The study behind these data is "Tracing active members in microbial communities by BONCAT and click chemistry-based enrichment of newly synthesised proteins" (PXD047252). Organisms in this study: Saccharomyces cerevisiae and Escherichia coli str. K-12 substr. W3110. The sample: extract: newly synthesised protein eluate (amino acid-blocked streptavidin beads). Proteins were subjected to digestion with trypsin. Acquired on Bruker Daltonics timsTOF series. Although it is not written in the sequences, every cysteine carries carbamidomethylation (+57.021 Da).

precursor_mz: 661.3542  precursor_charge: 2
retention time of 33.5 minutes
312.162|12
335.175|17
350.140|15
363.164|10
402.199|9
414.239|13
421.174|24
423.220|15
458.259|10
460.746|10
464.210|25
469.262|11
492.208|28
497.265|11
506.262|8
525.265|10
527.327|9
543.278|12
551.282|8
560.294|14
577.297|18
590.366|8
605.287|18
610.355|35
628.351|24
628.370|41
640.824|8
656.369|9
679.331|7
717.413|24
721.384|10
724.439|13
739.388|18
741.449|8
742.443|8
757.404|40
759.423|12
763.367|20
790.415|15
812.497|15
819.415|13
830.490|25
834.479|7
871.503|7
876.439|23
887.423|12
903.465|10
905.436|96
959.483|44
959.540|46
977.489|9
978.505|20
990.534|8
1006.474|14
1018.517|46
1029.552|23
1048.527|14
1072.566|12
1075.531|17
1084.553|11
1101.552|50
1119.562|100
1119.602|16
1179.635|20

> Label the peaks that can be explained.
y7 717.413, y8 +L 830.490, y9 +E 959.540, y11 +GY 1179.635, b4 363.164, b5 +E 492.208, b6 +L 605.287, b8 +GK 790.415, b9 +D 905.436, b10 +I 1018.517, b11 +T 1119.562, b11²⁺ 560.294, y8-H2O 812.497, b9-H2O 887.423, b11-H2O 1101.552, b11-H2O²⁺ 551.282, a5 464.210, a6 577.297, internal AGYE 421.174, internal KDIT 458.259

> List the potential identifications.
{"AAGYELGKDITLA": "99%"}

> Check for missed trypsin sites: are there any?
Missed cleavage count: 1; located after K8.